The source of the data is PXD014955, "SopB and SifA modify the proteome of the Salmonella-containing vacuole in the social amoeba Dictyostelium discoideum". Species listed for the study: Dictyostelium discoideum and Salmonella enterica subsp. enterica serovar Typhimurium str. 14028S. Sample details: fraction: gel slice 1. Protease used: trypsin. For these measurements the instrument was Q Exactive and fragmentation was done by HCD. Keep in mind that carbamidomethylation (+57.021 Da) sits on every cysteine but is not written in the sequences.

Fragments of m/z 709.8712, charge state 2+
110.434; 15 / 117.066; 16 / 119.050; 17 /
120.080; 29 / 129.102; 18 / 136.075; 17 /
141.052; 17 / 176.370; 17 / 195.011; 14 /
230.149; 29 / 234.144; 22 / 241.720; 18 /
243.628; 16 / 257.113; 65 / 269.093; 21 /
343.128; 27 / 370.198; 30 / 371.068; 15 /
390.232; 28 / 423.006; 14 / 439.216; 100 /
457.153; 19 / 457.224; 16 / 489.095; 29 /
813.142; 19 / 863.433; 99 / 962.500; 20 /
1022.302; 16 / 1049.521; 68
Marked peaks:
234.14,y2 +SK
390.23,y4 +GV
863.43,y9
962.50,y10 +V
1049.52,y11 +S
257.11,b2 +[Formyl]-DI
370.20,b3 +L
457.22,b4 +S
129.10,y1-H2O
439.22,b4-H2O
Matches:
1) [Formyl]-DILSVGESLSGVSK, probability 0.40
2) other, probability 0.60